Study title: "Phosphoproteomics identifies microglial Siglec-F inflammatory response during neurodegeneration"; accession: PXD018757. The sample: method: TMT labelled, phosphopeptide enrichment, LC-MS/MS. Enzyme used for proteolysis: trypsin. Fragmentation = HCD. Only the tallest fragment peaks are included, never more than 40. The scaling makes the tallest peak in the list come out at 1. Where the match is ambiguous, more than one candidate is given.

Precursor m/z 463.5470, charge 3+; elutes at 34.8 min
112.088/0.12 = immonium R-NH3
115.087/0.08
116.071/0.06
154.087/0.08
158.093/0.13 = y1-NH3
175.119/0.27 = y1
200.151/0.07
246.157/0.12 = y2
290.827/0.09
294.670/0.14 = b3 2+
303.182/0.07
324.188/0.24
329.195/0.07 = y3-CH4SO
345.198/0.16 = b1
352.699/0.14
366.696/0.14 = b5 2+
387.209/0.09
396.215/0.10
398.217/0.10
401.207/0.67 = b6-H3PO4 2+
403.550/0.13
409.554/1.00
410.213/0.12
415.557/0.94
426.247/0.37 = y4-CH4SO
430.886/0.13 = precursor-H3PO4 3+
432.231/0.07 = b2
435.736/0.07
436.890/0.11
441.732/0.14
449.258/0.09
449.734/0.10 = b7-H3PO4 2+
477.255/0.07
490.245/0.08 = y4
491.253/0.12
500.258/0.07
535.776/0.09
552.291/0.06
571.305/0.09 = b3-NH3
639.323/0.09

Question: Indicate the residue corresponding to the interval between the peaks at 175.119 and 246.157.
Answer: The step is 71.038; alanine (A) has residue mass 71.037 and matches it.

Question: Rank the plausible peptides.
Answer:
  [TMT6plex]-DSRSGS[Phospho]PM[Oxidation]AR (prob. 98%)

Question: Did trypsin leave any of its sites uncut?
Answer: Total missed: 1 (after R3).

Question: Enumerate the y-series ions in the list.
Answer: y1, y2 and y4.

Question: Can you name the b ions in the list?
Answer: b1, b2, b3 and b5.

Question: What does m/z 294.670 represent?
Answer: m/z 294.670 = b3 2+; the first 3 residues (DSR), charge 2+.